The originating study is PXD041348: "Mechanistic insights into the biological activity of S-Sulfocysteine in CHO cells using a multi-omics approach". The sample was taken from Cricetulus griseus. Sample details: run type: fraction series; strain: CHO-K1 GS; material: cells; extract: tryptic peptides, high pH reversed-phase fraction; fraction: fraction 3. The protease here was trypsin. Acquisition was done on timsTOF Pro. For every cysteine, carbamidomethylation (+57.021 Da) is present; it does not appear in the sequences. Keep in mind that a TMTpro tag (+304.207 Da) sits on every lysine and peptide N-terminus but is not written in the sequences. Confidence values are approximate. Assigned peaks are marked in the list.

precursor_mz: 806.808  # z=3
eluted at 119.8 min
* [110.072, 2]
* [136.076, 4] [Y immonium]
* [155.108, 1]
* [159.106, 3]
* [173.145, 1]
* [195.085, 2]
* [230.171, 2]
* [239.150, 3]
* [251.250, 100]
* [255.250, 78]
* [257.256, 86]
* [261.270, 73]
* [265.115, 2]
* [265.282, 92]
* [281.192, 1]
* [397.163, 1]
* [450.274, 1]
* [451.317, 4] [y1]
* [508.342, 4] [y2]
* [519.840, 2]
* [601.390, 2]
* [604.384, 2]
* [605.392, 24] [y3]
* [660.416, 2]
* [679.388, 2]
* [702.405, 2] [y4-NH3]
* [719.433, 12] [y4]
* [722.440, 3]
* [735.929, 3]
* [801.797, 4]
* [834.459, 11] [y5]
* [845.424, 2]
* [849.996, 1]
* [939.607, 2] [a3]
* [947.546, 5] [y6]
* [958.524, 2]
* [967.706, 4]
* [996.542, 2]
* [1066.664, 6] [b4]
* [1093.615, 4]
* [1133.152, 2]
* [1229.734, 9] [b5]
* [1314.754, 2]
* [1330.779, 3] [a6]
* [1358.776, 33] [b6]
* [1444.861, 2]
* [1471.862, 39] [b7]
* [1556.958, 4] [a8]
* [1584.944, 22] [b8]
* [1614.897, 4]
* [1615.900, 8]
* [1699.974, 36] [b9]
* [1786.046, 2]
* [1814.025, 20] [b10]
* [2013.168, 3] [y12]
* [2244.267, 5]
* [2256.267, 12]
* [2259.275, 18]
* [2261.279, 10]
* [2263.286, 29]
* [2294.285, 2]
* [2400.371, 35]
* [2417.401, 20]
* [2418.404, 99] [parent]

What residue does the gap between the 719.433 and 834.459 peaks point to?
The separation is 115.026, consistent with aspartate (D) at residue mass 115.027.

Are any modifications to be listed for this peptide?
No, none.

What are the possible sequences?
* TKEVYELLDNPGK [almost certain]

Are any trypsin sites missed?
The sequence shows 1: after K2.

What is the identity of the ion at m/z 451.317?
That's y1 at m/z 451.317, in other words the last residue (K), charge 1+.